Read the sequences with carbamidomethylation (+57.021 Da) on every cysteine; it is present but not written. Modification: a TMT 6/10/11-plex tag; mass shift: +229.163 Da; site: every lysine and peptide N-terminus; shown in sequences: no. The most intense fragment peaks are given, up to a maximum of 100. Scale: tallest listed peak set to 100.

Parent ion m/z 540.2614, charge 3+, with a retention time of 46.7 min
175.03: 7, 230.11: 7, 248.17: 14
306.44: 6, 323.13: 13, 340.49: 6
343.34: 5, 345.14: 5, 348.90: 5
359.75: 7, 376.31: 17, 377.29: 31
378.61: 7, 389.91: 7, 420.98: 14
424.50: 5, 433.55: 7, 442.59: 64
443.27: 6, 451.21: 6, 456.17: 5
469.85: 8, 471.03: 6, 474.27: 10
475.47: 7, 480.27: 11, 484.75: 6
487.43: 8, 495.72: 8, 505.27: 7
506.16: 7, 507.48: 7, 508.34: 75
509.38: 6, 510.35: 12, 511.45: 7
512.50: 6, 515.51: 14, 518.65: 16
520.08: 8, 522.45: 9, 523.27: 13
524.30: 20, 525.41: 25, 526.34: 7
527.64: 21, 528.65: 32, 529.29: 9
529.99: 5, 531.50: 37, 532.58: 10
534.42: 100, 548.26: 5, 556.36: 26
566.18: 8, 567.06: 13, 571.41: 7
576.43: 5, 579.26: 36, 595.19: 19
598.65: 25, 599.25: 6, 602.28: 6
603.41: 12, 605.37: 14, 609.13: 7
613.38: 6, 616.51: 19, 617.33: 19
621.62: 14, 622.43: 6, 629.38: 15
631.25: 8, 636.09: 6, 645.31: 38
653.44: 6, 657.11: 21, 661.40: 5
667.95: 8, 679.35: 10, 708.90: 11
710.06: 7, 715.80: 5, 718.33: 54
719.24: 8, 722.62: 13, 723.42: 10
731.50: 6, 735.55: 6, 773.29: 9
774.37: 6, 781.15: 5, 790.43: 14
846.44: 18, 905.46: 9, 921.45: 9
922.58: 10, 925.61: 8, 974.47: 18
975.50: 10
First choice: LMEDQQHMAMR
Estimated probability: 0.99
Mods: only the fixed ones | Calculated mass: 1617.7628 Da | Explained intensity: 32% | Cleavages seen: 8 of 10 | Protein: MHC class II regulatory factor RFX1 (RFX1, P22670) | Protein positions: 520-530 | Observed mass: 1617.762 Da | Order not shown by the fragments: A9-R11
Fragment assignments: [(323.13, "y5^2"), (343.34, "b1"), (377.29, "y3"), (451.21, "y7^2"), (474.27, "b2"), (508.34, "y4"), (509.38, "y4 isotope"), (534.42, "parent-H2O^3"), (556.36, "b7^2"), (603.41, "b3"), (645.31, "y5"), (718.33, "b4"), (719.24, "b4 isotope"), (773.29, "y6"), (774.37, "y6 isotope"), (846.44, "b5"), (974.47, "b6"), (975.50, "b6 isotope")]

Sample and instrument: Sample organism: Homo sapiens. Proteolysis was carried out with trypsin. Data were collected with CID fragmentation on Orbitrap Fusion Lumos. Expect fragment mass errors of up to 0.5 m/z.